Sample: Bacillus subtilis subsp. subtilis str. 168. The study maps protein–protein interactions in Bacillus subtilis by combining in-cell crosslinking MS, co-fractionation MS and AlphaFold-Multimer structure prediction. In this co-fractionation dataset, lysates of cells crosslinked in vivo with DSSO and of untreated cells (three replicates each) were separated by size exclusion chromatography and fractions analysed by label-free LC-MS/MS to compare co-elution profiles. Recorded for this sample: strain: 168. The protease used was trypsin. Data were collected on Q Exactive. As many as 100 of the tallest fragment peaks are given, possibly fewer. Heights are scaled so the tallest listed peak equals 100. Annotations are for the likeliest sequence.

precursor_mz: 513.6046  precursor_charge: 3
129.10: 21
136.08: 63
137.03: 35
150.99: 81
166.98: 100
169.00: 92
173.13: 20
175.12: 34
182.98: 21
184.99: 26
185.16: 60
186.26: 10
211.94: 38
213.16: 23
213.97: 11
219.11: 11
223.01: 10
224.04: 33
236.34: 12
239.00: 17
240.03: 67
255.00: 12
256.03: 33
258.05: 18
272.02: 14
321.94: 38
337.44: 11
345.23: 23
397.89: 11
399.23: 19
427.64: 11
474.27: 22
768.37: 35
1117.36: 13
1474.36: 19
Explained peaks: y(1) (175.12) | y(3) (345.23) | y(4) (474.27) | y(6) (768.37) | b(5) (399.23) | imm. Y (136.08)
Assignment: KAAGAATTVYMEVAR
Match confidence: probable, 90%
Elemental formula: C66H111N19O21S
Calculated mass: 1537.7923 Da
Precursor error: -0.2 ppm
Cleavages seen: 5 of 14
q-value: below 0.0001
From protein: Probable ABC transporter extracellular-binding protein YckB (yckB, P42400)
Position in protein: 158-172
Species: Bacillus subtilis
Neutral mass: 1537.792 Da
Order not fixed by the main ion series: K1-A5, A6-V9, Y10-M11, V13-A14